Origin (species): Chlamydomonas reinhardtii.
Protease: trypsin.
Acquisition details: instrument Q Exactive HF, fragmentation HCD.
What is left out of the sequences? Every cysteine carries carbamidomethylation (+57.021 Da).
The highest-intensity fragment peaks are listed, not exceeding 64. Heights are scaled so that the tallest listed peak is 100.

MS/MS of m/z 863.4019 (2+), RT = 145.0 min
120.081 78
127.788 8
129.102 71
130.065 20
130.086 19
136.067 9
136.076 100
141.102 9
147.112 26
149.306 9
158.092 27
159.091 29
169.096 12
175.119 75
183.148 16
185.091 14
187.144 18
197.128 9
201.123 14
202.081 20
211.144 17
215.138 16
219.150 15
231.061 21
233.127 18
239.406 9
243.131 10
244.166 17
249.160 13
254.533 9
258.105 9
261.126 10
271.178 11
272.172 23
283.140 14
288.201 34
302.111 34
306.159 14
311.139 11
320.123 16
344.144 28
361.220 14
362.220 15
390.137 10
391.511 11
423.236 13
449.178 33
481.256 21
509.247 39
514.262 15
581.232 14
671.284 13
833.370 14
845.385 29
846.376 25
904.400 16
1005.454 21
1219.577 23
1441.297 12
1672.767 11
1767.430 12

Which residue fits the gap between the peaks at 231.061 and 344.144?
The interval measures 113.083 and matches leucine or isoleucine (L/I), residue mass 113.084.

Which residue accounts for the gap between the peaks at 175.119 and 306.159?
A difference of 131.040 is observed; it matches methionine (M), residue mass 131.040.

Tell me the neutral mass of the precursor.
1724.789 Da = 2 × (m/z − 1.00728).

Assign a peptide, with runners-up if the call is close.
DDLYTLTAHFNEMR, probability 99%

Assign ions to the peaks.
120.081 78 Imm-F
127.788 8 n/a
129.102 71 n/a
130.065 20 n/a
130.086 19 n/a
136.067 9 n/a
136.076 100 Imm-Y
141.102 9 n/a
147.112 26 n/a
149.306 9 n/a
158.092 27 y1-NH3
159.091 29 n/a
169.096 12 n/a
175.119 75 y1
183.148 16 n/a
185.091 14 n/a
187.144 18 n/a
197.128 9 n/a
201.123 14 n/a
202.081 20 n/a
211.144 17 n/a
215.138 16 n/a
219.150 15 n/a
231.061 21 b2
233.127 18 n/a
239.406 9 n/a
243.131 10 n/a
244.166 17 n/a
249.160 13 n/a
254.533 9 n/a
258.105 9 n/a
261.126 10 n/a
271.178 11 n/a
272.172 23 n/a
283.140 14 n/a
288.201 34 n/a
302.111 34 n/a
306.159 14 y2
311.139 11 n/a
320.123 16 n/a
344.144 28 b3
361.220 14 n/a
362.220 15 n/a
390.137 10 n/a
391.511 11 n/a
423.236 13 internal LTAH
449.178 33 n/a
481.256 21 n/a
509.247 39 n/a
514.262 15 n/a
581.232 14 n/a
671.284 13 n/a
833.370 14 y6
845.385 29 n/a
846.376 25 n/a
904.400 16 y7
1005.454 21 y8
1219.577 23 y10
1441.297 12 n/a
1672.767 11 n/a
1767.430 12 n/a

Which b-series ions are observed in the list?
b2 and b3.

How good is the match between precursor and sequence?
The calculated m/z equals 863.3987; accordingly, the error equals +3.7 ppm.

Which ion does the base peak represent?
m/z 136.076 = Imm-Y; the immonium ion of tyrosine.

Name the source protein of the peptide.
Uncharacterized protein (CHLRE_17g703850v5, A8IPZ5), residues 232 to 245; it is shared, with other genes numbering 1.